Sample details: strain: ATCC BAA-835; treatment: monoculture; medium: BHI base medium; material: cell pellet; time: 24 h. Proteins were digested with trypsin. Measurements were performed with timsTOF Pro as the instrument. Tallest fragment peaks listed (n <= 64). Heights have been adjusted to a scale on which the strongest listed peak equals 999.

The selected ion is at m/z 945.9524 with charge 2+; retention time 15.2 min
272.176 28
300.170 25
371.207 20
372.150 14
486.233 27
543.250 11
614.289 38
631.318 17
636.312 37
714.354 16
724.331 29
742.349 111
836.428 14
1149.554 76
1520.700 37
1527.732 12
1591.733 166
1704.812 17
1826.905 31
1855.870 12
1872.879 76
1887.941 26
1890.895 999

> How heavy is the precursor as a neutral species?
The m/z less the proton mass (1.00728), all multiplied by 2, is 1889.890 Da.

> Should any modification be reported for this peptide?
Yes, the peptide is modified: deamidation on N4 and oxidation on M15.

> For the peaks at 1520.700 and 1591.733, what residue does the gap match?
The gap is 71.033, which matches alanine (A), residue mass 71.037.

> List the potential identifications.
WLAN[Deamidated]GAQPSETVNSM[Oxidation]IR (prob. 0.99)

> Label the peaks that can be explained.
1890.895 is parent; 1591.733 is y15; 742.349 is b7; 1149.554 is y10; 614.289 is b6; 1520.700 is y14; 636.312 is y5; 272.176 is a2; 486.233 is b4; 300.170 is b2; 371.207 is b3; 1704.812 is y16; 714.354 is a7; 836.428 is y7; 372.150 is int N[Deamidated]GAQ; 1527.732 is y15-CH4SO; 543.250 is b5

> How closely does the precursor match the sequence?
The computed m/z is 945.9544; the error is therefore -2.1 ppm.

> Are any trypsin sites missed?
Count: 0.

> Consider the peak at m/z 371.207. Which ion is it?
The ion b3 accounts for m/z 371.207: the first 3 residues (WLA), charge 1+.

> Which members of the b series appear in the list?
b2, b3, b4, b5, b6 and b7.